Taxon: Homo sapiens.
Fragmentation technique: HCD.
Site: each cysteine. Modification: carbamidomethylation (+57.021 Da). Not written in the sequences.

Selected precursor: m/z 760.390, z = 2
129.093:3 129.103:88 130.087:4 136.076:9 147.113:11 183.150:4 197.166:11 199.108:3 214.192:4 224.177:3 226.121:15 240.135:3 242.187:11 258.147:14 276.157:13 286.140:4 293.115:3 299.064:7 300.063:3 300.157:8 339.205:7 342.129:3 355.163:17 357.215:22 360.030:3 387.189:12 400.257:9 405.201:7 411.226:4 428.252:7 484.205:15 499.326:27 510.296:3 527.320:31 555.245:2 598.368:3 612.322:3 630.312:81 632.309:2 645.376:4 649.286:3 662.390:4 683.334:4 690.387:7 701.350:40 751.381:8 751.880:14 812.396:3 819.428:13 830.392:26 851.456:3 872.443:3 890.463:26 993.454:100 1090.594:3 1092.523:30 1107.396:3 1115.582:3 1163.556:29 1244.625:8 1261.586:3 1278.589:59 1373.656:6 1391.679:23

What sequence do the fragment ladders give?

Given a precursor m/z of 760.390 and a charge of 2+, the neutral mass equals 1518.765 Da.

y fragments, read from the C-terminus, starting with one water and one proton (19.018):
y1 147.113: +128.095 = K
y2 276.157: +129.044 = E
y3 405.201: +129.044 = E
y5 630.312: +225.111 = possibly P + Q
y6 701.350: +71.038 = A
y7 830.392: +129.042 = E
y8 993.454: +163.062 = Y
y9 1092.523: +99.069 = V
y10 1163.556: +71.033 = A
y11 1278.589: +115.033 = D
y12 1391.679: +113.090 = L/I
From the end of the y ladder to the whole peptide (MH+): 128.09 = K

b ions in order from the N-terminus, measured from a proton (1.007):
b2 242.187: +241.180 = possibly K + L/I
b3 357.215: +115.028 = D
b4 428.252: +71.037 = A
b5 527.320: +99.068 = V
b6 690.387: +163.067 = Y
b7 819.428: +129.041 = E
b8 890.463: +71.035 = A
b10 1115.582: +225.119 = possibly P + Q
b11 1244.625: +129.043 = E
b12 1373.656: +129.031 = E
Spacing between the final b ion and MH+ minus water: 128.11 = K

Reading, N- to C-terminus: KLDAVYEA[gap 225.119]EEK (unresolved stretches are given as masses). L is written for L/I.

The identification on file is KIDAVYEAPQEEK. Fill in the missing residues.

225.119: PQ, 225.111 by calculation
Its calculated mass is 1518.757 Da, and the precursor gives 1518.765.

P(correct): 0.99
Matched peaks:
  993.454 y8
  129.103 y1-H2O
  630.312 y5
  1278.589 y11
  701.350 y6
  527.320 b5
  1092.523 y9
  1163.556 y10
  499.326 a5
  830.392 y7
  890.463 b8
  1391.679 y12
  357.215 b3
  355.163 internal PQE
  226.121 internal PQ
  484.205 internal PQEE
  751.880 parent-NH3^2
  258.147 y2-H2O
  276.157 y2
  819.428 b7
  387.189 y3-H2O
  242.187 b2
  147.113 y1
  400.257 a4
  136.076 imm Y
  1244.625 b11
  300.157 internal IDA
  751.381 parent-H2O^2
  690.387 b6
  405.201 y3
  428.252 b4
  339.205 b3-H2O
  1373.656 b12
  130.087 y1-NH3
  662.390 a6
  286.140 internal DAV
  214.192 a2
  411.226 b4-NH3
  683.334 y6-H2O
  510.296 b5-NH3
  224.177 b2-H2O
  1115.582 b10
  293.115 internal YE